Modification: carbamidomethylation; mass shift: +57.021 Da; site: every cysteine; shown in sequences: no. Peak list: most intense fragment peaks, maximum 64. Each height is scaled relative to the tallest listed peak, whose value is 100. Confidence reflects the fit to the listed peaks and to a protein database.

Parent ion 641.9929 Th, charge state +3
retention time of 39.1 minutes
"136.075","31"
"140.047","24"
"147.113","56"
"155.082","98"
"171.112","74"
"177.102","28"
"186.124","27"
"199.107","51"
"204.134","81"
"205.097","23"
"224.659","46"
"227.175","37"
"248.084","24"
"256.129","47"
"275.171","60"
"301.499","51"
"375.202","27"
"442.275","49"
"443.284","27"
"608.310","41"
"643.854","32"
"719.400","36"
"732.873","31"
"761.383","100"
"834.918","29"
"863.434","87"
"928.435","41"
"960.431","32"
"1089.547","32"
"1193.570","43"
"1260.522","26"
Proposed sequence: TPGFGTGLYDREGGLQAGK
Confidence in the match: high
Competing matches: none close
Mods: none
Chemical formula: C84H130N24O28
Theoretical neutral mass: 1922.9486 Da
Mass error: +4.3 ppm
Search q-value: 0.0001
Peaks accounted for:
  147.113 y1 +K
  204.134 y2 +G
  275.171 y3 +A
  732.873 y14++
  834.918 y16++ +FG
  863.434 y17++ +G
  608.310 y18+++ +P
  199.107 b2 +TP
  256.129 b3 +G
  186.124 y2-H2O
  171.112 a2
  155.082 int PG
  177.102 int GF-CO
  205.097 int GF
  136.075 imm. Y

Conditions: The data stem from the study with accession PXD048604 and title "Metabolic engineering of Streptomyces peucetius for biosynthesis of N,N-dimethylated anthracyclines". This sample is of Streptomyces peucetius subsp. caesius origin. Cleaved with trypsin. Spectra were recorded on Q Exactive HF using HCD fragmentation.